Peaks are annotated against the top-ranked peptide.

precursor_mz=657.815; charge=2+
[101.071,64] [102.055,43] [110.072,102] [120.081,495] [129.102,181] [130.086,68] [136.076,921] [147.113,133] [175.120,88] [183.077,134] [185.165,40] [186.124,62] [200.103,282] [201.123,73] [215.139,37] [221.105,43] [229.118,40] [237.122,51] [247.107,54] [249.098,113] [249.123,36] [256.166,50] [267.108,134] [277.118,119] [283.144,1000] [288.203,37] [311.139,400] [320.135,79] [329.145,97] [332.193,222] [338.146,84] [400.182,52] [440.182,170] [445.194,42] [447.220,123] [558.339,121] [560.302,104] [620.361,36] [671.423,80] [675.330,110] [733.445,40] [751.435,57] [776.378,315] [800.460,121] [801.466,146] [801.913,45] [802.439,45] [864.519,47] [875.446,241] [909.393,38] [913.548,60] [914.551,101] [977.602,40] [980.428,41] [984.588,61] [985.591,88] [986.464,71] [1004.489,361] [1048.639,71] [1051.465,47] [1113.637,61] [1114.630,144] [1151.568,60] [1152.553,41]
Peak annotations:
147.11,y1
332.19,y3
447.22,y4
560.30,y5
675.33,y6
776.38,y7
875.45,y8
1004.49,y9
1151.57,y10
311.14,b2
440.18,b3
129.10,y1-H2O
130.09,y1-NH3
283.14,a2
201.12,internal-VT
229.12,internal-EV
249.12,internal-FE-CO
277.12,internal-FE
445.19,internal-EVTD
101.07,Imm-Q
102.06,Imm-E
120.08,Imm-F
136.08,Imm-Y
Proposed sequence: YFEVTDIDGQK, 99%
PTMs: none; Theoretical neutral mass: 1313.6139 Da; Protein: coproporphyrinogen oxidase (NEMVEDRAFT_v1g229388, A7S4S5); Position in protein: 130-140; Species: Nematostella vectensis; Residues the ladder does not order: G9-Q10
Apparently also in the isolation window: AQEAIEIGLVNR/2 at m/z 656.87, with y1 175.12, b2 200.10, b3 329.15, b4 400.18, y5 558.34, y6 671.42, y7 800.46, y8 913.55, y9 984.59

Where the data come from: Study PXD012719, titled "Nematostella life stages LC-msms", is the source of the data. The sample derives from Nematostella vectensis. Digestion of the proteins employed trypsin. Fragmentation by HCD; spectra measured on Q Exactive.